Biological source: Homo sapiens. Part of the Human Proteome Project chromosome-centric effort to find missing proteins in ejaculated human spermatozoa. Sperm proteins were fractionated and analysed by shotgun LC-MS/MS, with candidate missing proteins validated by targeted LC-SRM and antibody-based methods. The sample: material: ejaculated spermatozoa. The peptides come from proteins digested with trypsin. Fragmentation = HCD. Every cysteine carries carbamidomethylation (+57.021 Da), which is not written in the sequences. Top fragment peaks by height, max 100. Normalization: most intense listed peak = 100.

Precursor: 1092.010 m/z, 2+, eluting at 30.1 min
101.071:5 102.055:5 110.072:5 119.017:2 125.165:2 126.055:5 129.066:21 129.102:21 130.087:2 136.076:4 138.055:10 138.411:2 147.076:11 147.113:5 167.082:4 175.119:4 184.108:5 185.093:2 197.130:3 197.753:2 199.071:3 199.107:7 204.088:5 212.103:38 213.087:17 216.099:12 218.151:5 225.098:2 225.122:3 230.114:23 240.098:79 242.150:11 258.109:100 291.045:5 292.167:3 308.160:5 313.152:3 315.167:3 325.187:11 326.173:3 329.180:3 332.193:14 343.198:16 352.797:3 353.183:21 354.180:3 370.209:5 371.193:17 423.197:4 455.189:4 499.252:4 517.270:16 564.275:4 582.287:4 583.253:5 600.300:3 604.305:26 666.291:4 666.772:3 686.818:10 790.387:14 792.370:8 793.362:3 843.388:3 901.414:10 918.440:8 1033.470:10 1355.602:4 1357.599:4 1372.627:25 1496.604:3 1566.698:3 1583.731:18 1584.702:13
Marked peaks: 147.113 = y1 +K, 218.151 = y2 +A, 332.193 = y3 +N, 517.270 = y5 +GQ, 604.305 = y6 +S, 790.387 = y7 +W, 918.440 = y8 +Q, 1033.470 = y9 +D, 1372.627 = y12 +PNQ, 686.818 = y12++, 1583.731 = y14 +PN, 792.370 = y14++, 258.109 = b2 +[+42.0106]-SQ, 371.193 = b3 +I, 499.252 = b4 +Q, 600.300 = b5 +T, 129.102 = y1-H2O, 130.087 = y1-NH3, 315.167 = y3-NH3, 901.414 = y8-NH3, 1355.602 = y12-NH3, 1566.698 = y14-NH3, 240.098 = b2-H2O, 353.183 = b3-H2O, 582.287 = b5-H2O, 102.055 = a1, 230.114 = a2, 343.198 = a3, 184.108 = internal PN-CO, 199.107 = internal TP, 212.103 = internal PN, 242.150 = internal QI, 313.152 = internal TPN, 370.209 = internal QIQ, 423.197 = internal PNPN, 455.189 = internal PNQD, 101.071 = immonium Q
Best candidate: [+42.0106]-SQIQTPNPNQDQWSGQNAK
Match probability: 99%
Modified residues: acetylation on the N-terminus | Calculated monoisotopic mass: 2182.0039 Da | Explained intensity: 74% | Bond coverage: 13 of 18 | Protein: Semenogelin-2 (SEMG2, Q02383) | Location: 506-524 | Order taken from the database: S1-Q2, P6-N7, P8-Q10, G15-Q16